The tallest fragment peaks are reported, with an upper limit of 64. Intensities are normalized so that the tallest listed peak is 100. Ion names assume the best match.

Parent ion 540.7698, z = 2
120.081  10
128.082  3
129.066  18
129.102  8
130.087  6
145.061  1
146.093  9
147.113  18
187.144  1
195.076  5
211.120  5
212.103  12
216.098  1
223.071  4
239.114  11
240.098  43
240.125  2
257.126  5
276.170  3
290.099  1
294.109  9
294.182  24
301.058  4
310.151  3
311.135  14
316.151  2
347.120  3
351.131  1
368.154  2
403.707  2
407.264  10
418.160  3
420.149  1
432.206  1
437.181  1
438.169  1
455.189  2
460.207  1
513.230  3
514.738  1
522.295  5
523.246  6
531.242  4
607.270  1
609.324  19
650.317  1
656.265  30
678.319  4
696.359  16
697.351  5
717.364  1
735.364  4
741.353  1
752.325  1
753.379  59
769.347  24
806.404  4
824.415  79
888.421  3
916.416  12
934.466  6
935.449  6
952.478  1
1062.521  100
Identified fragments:
- 120.081: imm. F
- 129.066: int. AG
- 129.102: y1-H2O
- 130.087: y1-NH3
- 145.061: int. GS
- 147.113: y1
- 216.098: int. AGS
- 239.114: b2-H2O
- 240.098: b2-NH3
- 257.126: b2
- 276.170: y2-H2O
- 290.099: int. SSD
- 294.182: y2
- 310.151: b3-H2O
- 311.135: b3-NH3
- 316.151: int. SDL
- 347.120: int. GSSD
- 368.154: b4-NH3
- 403.707: y8-H2O++
- 407.264: y3
- 455.189: b5-NH3
- 522.295: y4
- 609.324: y5
- 656.265: b7-H2O
- 696.359: y6
- 735.364: y7-H2O
- 753.379: y7
- 769.347: b8-H2O
- 806.404: y8-H2O
- 824.415: y8
- 916.416: b9-H2O
- 934.466: y9-H2O
- 935.449: y9-NH3
- 952.478: y9
What it could be:
* QQAGSSDLFK (99%)
PTMs: none | Bonds covered: 9 of 9 | Neutral mass: 1079.525 Da | Stretches of unproven order: none

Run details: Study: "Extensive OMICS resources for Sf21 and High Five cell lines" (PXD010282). Organisms in this study: Spodoptera frugiperda and Trichoplusia ni. Conditions of this sample: strain: High Five; material: cells; extract: tryptic peptides, high pH reversed-phase prefractionated; method: MaxQuant Andromeda peak list, HCD FTMS. Proteolytic enzyme: trypsin. Fragment peaks have been charge-reduced to 1+ wherever their charge could be determined.